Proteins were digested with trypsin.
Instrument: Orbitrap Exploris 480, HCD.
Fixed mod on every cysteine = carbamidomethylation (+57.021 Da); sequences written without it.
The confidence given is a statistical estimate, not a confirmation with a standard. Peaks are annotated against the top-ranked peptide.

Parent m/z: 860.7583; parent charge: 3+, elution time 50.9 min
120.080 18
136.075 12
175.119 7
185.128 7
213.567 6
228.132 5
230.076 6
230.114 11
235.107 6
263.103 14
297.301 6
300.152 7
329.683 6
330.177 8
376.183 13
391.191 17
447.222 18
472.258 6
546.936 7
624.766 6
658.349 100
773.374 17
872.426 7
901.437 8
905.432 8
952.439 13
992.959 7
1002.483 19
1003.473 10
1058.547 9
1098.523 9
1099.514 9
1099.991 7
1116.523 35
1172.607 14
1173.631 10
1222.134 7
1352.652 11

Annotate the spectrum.
y1 175.12; y3 391.19; y6 658.35; y6++ 329.68; y7 773.37; y8 901.44; y9 1002.48; y10 1116.52; b2 263.10; b3 376.18; b4 447.22; b8 952.44; y10-H2O 1098.52; y10-NH3 1099.51; a2 235.11; internal-IA 185.13; internal-IN 228.13; internal-DN 230.08; internal-TQ 230.11; internal-DIA 300.15; immonium F 120.08; immonium Y 136.08

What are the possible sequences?
FDIALDNYVTQAINTQDPGISER - 0.99

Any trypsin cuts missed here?
No, none.

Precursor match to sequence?
By calculation the m/z is 860.7574, which means an error of +1.0 ppm.

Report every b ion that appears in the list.
b2, b3, b4 and b8.